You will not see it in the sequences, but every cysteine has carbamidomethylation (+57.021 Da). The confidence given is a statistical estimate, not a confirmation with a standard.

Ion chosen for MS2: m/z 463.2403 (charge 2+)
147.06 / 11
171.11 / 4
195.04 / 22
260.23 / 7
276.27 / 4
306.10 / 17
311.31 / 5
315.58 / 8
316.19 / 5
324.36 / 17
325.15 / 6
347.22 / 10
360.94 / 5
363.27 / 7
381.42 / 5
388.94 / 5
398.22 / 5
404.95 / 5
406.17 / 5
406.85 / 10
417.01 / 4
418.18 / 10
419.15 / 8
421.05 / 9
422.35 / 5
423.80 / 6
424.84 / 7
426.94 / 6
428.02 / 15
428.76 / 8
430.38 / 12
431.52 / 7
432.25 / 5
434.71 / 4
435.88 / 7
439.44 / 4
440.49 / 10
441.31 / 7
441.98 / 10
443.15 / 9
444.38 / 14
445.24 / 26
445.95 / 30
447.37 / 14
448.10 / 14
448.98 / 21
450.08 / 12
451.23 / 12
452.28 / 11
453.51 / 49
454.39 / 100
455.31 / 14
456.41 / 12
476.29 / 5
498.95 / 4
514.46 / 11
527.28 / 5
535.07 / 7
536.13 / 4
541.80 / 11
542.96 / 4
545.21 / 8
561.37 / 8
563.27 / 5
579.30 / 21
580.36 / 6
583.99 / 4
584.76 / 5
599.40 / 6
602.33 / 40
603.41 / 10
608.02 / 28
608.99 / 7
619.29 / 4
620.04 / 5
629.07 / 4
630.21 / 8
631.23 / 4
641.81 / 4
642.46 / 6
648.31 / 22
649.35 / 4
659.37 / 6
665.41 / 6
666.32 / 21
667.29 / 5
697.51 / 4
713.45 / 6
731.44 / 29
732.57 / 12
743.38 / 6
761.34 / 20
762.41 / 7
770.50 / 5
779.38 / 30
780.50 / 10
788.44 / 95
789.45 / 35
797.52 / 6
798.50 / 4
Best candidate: HGEGPTSLK
Match confidence: 99%
Mods: none
Formula: C39H64N12O14
Explained intensity: 45%
Bond coverage: 6 of 8
Source protein: HTH-type transcriptional regulator CymR (cymR, O34527)
Species: Bacillus subtilis
Measured neutral mass: 924.466 Da
Order not fixed by the main ion series: G4-T6
Marked peaks: precursor-H2O 2+ = 454.39 | y8 = 788.44 | y6 = 602.33 | y8 isotope = 789.45 | b8 = 779.38 | y7 = 731.44 | b7-H2O = 648.31 | b2 = 195.04 | b7 = 666.32 | b6 = 579.30 | b8-H2O = 761.34 | b3-H2O = 306.10 | y7 isotope = 732.57 | y1 = 147.06 | b8 isotope = 780.50 | y6 isotope = 603.41 | y3 = 347.22 | y2 = 260.23 | b4-H2O = 363.27 | b8-H2O isotope = 762.41 | y7-H2O = 713.45 | b6 isotope = 580.36 | b7 isotope = 667.29 | y8-H2O = 770.50 | b7-H2O isotope = 649.35

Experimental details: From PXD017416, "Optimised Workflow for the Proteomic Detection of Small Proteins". Organism(s): Bacillus subtilis subsp. subtilis str. 168. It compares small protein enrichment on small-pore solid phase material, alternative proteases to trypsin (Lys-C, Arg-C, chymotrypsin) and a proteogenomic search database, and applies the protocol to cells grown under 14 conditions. Recorded for this sample: strain: 168 trp+; material: cells (intracellular proteins); extract: Lys-C digest; method: LTQ Orbitrap Elite, CID. Digestion: trypsin. Precursor fragmentation: CID. Fragment masses are of low resolution, good to about 0.5 m/z.